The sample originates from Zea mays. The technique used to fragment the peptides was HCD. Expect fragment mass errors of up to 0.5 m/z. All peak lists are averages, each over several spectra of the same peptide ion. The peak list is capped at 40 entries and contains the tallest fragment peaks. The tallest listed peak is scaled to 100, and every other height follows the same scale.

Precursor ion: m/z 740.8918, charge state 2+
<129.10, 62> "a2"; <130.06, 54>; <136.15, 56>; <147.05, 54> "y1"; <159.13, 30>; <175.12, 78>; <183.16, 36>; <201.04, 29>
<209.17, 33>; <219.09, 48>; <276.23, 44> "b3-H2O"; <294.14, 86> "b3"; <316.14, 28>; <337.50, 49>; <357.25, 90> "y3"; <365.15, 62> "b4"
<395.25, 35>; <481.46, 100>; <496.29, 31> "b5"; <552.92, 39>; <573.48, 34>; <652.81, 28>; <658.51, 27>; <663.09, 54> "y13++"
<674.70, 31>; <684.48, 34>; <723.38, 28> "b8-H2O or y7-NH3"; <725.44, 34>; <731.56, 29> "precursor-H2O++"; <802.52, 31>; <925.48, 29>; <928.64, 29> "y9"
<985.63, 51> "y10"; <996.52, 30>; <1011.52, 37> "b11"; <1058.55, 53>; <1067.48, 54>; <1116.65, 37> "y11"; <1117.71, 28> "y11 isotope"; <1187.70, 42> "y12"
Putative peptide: GVHAMGGMAAQIPIK
Posterior probability: 99%
PTMs: none
Formula: C64H109N19O17S2
Explained intensity: 43%
Bond coverage: 8 of 14
From protein: Malate synthase, glyoxysomal (LIP, P49081)
Protein positions: 333-347